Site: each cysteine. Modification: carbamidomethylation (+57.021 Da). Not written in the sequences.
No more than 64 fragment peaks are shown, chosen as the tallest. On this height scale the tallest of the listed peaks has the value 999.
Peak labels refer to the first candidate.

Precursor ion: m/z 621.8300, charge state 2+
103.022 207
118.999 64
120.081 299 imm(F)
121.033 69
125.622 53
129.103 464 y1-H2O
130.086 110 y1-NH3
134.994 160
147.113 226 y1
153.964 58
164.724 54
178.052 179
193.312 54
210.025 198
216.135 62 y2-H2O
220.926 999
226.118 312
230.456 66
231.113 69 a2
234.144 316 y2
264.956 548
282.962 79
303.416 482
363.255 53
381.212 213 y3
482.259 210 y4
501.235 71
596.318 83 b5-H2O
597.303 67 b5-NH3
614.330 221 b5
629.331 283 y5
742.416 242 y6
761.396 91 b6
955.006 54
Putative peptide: (pyro)-QFNKLFTFSK
Assignment confidence: almost certain
Mods: cyclisation to pyroglutamate on the N-terminus | Chemical formula: C61H87N13O15 | Calculated mass: 1241.6445 Da | Precursor error: +0.8 ppm | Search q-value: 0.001 | From protein: Exosome complex component 10 homolog (Dvir\GJ23053, B4M173) | Protein's organism: Drosophila virilis | Observed mass: 1241.645 Da | Residues the ladder does not order: Q1-K4

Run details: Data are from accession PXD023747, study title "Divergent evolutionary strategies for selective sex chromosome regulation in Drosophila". Sample organism: Drosophila virilis. Conditions of this sample: treatment: FLAG-only control pull-down; extract: anti-FLAG affinity purification, on-bead tryptic digest. Protease used: trypsin. The fragmentation method was HCD, and the measurements were made on Q Exactive HF.